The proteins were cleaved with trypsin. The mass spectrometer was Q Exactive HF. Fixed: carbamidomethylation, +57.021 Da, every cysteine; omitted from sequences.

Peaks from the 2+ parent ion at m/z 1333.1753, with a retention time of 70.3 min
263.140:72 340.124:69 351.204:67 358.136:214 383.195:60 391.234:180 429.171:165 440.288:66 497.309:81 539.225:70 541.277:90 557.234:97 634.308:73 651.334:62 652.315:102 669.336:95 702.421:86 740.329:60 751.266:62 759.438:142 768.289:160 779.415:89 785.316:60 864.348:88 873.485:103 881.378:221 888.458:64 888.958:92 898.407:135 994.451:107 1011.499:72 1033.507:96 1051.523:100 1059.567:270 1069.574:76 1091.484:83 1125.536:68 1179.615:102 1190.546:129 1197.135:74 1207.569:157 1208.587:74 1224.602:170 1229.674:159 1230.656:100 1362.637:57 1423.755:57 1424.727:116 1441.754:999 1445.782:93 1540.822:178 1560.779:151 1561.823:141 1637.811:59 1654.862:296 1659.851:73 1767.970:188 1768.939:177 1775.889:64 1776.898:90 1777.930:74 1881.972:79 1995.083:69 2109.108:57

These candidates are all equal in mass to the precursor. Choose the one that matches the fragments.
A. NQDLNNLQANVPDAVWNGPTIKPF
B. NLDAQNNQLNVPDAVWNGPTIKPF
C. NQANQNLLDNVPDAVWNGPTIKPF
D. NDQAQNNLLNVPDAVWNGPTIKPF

Pick D, NDQAQNNLLNVPDAVWNGPTIKPF.

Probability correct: 0.99
Peak assignments: 263.140 y2+ | 340.124 b3-H2O+ | 358.136 b3+ | 383.195 internal VPDA | 391.234 y3+ | 429.171 b4+ | 440.288 internal LLNV | 539.225 b5-H2O+ | 557.234 b5+ | 702.421 y6+ | 759.438 y7+ | 768.289 b7-NH3+ | 785.316 b7+ | 873.485 y8+ | 881.378 b8-NH3+ | 898.407 b8+ | 994.451 b9-NH3+ | 1011.499 b9+ | 1059.567 y9+ | 1125.536 b10+ | 1207.569 b11-NH3+ | 1224.602 b11+ | 1229.674 y11+ | 1423.755 y13-H2O+ | 1424.727 y13-NH3+ | 1441.754 y13+ | 1540.822 y14+ | 1654.862 y15+ | 1767.970 y16+ | 1995.083 y18+ | 2109.108 y19+